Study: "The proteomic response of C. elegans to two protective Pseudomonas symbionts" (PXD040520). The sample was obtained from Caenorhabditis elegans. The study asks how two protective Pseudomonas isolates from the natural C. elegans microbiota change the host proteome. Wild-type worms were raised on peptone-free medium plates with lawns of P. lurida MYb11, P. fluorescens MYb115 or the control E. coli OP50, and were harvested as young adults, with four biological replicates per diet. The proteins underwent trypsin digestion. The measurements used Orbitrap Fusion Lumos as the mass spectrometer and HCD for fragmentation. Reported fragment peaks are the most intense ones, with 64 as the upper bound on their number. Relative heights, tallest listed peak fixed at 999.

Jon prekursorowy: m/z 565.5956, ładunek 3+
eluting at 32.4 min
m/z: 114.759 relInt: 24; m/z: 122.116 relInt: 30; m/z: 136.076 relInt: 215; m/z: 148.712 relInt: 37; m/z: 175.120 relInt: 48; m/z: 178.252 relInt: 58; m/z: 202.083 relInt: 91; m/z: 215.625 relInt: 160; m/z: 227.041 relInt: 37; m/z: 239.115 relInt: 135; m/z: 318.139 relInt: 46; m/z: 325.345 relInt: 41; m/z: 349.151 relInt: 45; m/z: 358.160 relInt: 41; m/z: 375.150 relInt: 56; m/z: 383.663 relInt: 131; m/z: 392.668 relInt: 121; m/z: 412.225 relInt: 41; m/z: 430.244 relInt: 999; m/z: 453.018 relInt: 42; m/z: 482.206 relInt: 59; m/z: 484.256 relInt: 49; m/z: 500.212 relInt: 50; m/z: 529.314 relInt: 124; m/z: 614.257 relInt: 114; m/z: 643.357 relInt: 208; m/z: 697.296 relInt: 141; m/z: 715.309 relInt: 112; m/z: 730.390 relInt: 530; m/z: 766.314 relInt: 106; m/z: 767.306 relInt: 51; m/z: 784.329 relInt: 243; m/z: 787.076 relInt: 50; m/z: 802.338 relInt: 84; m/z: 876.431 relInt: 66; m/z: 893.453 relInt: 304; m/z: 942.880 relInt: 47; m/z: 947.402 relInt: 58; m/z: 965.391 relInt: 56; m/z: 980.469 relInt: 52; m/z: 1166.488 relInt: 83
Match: THSSSNTSYSNVPASR
Probability correct: 0.99
Close rivals: n/a
PTMs: none; Theoretical neutral mass: 1693.7656 Da; Precursor mass error: -0.4 ppm; Cleavages seen: 10 of 15; Protein: Intermediate filament protein ifc-2 (ifc-2, Q21067); Protein positions: 430-445; Stretches of unproven order: T1-H2, P13-S15
Interpreted peaks: Y immonium (136.08), y1 (175.12), int SN (202.08), y4++ (215.63), b2 (239.12), b7-H2O++ (349.15), b7++ (358.16), b8-H2O++ (392.67), y4 (430.24), b5-H2O (482.21), b5 (500.21), y5 (529.31), b6 (614.26), y6 (643.36), b7-H2O (697.30), b7 (715.31), y7 (730.39), b8-H2O (784.33), b8 (802.34), y8-NH3 (876.43), y8 (893.45), b11 (1166.49)